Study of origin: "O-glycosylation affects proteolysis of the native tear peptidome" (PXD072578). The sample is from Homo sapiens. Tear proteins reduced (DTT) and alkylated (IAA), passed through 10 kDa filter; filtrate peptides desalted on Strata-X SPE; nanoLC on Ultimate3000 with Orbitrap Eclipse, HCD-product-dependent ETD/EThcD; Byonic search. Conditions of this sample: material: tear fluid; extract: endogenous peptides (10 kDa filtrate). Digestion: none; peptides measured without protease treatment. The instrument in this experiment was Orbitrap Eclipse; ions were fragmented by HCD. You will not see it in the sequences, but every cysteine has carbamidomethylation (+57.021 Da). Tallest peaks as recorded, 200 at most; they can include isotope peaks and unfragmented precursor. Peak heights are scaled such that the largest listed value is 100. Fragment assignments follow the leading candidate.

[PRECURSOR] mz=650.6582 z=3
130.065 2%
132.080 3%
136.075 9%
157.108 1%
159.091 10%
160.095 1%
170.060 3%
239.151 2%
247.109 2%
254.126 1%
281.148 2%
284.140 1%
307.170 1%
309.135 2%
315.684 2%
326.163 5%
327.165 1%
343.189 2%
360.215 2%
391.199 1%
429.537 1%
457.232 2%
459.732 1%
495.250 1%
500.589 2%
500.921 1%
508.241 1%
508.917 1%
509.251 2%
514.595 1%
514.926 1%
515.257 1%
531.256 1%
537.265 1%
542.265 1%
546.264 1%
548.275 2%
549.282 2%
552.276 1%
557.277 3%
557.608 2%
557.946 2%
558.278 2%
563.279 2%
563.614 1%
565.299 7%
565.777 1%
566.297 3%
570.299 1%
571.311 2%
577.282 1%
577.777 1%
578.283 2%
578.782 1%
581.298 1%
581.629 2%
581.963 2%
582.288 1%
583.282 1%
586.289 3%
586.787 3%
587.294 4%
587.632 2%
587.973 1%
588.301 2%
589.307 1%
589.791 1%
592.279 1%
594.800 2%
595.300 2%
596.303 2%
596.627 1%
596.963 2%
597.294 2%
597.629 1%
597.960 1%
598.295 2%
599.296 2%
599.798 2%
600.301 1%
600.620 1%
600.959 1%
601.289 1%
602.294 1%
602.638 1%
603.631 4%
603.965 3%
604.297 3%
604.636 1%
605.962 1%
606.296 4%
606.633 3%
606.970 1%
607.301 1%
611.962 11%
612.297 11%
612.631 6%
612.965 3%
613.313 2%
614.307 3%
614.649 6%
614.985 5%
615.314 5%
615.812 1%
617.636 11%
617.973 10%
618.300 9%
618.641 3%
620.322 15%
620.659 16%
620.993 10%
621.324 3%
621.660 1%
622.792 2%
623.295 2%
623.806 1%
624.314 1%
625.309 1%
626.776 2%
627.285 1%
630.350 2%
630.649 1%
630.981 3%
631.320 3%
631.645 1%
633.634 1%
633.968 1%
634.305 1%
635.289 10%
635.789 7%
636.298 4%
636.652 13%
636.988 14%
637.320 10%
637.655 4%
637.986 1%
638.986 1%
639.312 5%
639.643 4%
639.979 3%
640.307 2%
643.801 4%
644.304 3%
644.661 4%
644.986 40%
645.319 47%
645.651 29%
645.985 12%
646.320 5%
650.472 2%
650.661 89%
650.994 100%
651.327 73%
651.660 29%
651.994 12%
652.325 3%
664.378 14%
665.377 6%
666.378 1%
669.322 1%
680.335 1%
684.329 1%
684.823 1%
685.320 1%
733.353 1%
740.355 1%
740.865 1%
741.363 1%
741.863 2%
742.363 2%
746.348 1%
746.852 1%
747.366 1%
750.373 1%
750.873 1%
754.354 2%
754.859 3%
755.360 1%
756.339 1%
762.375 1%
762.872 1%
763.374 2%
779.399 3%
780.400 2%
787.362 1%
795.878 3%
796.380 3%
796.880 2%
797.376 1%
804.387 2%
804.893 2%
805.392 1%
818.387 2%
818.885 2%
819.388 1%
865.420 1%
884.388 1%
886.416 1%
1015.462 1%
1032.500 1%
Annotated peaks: 136.075 imm. Y | 159.091 imm. W | 160.095 imm. W isotope | 281.148 y2 | 307.170 b4++ | 326.163 b2-NH3 | 327.165 b2-NH3 isotope | 343.189 b2 | 391.199 y3-H2O | 457.232 b3 | 508.241 b7++ | 548.275 y4-NH3 | 565.299 y4 | 566.297 y4 isotope | 577.282 b8-H2O++ | 577.777 b8-NH3++ | 586.289 b8++ | 586.787 b8++ isotope | 587.294 b8++ 2nd isotope | 596.303 b4-NH3 | 635.289 b9-NH3++ | 635.789 b9-NH3++ isotope | 643.801 b9++ | 644.304 b9++ isotope | 644.661 p-H2O+++ | 644.986 p-NH3+++ | 645.319 p-NH3+++ isotope | 645.651 p-NH3+++ 2nd isotope | 645.985 p-NH3+++ 3rd isotope | 650.661 p+++ | 650.994 p+++ isotope | 651.327 p+++ 2nd isotope | 651.660 p+++ 3rd isotope | 664.378 y5 | 665.377 y5 isotope | 666.378 y5 2nd isotope | 669.322 y10++ | 684.329 b10-H2O++ | 684.823 b10-NH3++ | 685.320 b10-NH3++ isotope | 747.366 y11++ | 756.339 b5-NH3 | 762.375 y6-NH3 | 762.872 b11-NH3++ | 763.374 b11-NH3++ isotope | 779.399 y6 | 780.400 y6 isotope | 795.878 y12-NH3++ | 796.380 y12-NH3++ isotope | 796.880 y12-NH3++ 2nd isotope | 797.376 y12-NH3++ 3rd isotope | 804.387 y12++ | 804.893 y12++ isotope | 805.392 y12++ 2nd isotope | 884.388 b6-NH3 | 1015.462 b7
Rank 1: WRNRCQNRDVRQYV
Chance of being right: 99%
Lower-ranked matches: none
Calculated monoisotopic mass: 1948.9551 Da
Precursor mass error: -1.2 ppm
Intensity explained: 59%
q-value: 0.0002
Protein: Lysozyme C (LYZ, P61626)
Location: 130-143
Organism: Homo sapiens
Order taken from the database: W1-R2, C5-N7, R11-Q12, Y13-V14